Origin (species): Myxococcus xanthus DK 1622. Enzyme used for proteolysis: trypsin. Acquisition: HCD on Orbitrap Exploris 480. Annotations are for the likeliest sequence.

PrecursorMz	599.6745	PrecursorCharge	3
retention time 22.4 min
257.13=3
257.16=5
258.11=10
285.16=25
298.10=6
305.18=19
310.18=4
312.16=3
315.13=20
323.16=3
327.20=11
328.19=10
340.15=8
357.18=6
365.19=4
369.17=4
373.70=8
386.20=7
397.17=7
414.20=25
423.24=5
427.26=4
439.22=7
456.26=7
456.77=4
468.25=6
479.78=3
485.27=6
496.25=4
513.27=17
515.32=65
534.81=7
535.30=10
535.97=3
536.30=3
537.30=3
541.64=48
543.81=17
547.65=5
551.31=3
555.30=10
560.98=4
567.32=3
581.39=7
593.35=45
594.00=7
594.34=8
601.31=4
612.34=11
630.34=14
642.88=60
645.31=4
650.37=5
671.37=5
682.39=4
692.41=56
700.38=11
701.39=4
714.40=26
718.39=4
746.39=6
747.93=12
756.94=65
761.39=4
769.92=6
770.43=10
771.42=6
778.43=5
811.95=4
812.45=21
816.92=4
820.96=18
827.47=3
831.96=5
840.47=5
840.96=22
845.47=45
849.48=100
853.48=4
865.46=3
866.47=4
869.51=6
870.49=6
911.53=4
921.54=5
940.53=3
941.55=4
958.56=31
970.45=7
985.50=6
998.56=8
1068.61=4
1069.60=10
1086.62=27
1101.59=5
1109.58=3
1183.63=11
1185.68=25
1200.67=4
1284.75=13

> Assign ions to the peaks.
305.18: y(3), 515.32: y(5), 630.34: y(6), 845.47: y(8), 423.24: y(8)^2, 958.56: y(9), 479.78: y(9)^2, 1086.62: y(10), 543.81: y(10)^2, 1185.68: y(11), 593.35: y(11)^2, 1284.75: y(12), 642.88: y(12)^2, 692.41: y(13)^2, 756.94: y(14)^2, 820.96: y(15)^2, 547.65: y(15)^3, 849.48: y(16)^2, 285.16: b(3), 414.20: b(4), 513.27: b(5), 612.34: b(6), 827.47: y(8)-H2O, 1068.61: y(10)-H2O, 1069.60: y(10)-NH3, 534.81: y(10)-H2O^2, 747.93: y(14)-H2O^2, 811.95: y(15)-H2O^2, 812.45: y(15)-NH3^2, 840.47: y(16)-H2O^2, 840.96: y(16)-NH3^2, 397.17: b(4)-NH3, 257.16: a(3), 386.20: a(4), 485.27: a(5), 594.00: precursor-NH3^3, 258.11: internal QE, 310.18: internal EVV-H2O, 315.13: internal GQE, 327.20: internal VVQ, 328.19: internal EVV, 357.18: internal QEV, 427.26: internal EVVV

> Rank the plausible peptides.
VGQEVVVQISKDPIGTK [99%]